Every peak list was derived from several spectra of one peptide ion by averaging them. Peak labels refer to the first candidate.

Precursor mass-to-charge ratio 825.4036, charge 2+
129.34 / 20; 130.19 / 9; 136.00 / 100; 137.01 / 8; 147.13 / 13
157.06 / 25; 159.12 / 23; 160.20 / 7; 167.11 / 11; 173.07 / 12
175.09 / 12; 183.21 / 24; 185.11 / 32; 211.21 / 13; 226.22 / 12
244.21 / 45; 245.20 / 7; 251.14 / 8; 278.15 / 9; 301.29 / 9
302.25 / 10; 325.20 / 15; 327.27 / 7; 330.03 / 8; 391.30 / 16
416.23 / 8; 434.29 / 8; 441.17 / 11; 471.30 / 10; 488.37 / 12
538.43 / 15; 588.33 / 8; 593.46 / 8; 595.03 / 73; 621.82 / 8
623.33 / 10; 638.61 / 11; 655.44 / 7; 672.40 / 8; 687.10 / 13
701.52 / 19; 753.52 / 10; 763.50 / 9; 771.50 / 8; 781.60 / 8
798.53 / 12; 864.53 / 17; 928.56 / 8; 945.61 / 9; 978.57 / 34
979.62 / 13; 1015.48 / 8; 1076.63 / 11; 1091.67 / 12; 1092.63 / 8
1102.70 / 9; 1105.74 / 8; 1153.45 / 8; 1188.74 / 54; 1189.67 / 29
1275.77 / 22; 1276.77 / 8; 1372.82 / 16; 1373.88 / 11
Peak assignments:
* 147.13 = y1
* 244.21 = y2
* 391.30 = y3
* 538.43 = y4
* 701.52 = y5
* 864.53 = y6
* 978.57 = y7
* 1091.67 = y8
* 1188.74 = y9
* 595.03 = y9^2
* 1275.77 = y10
* 638.61 = y10^2
* 1372.82 = y11
* 687.10 = y11^2
* 278.15 = b3
* 672.40 = b7
* 226.22 = y2-H2O
* 655.44 = b7-NH3
* 434.29 = a5
* 136.00 = imm Y
* 979.62 = y7 isotope
* 1092.63 = y8 isotope
* 1189.67 = y9 isotope
* 1276.77 = y10 isotope
* 1373.88 = y11 isotope
Call: GGYPSPLNYYFFPK - firm
Mods: none
Molecular formula: C83H108N16O20
Share of listed intensity explained: 56%
Bond coverage: 11 of 13

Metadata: Material from Zea mays was analysed. The fragmentation method was HCD. Fragment tolerance: 0.5 m/z.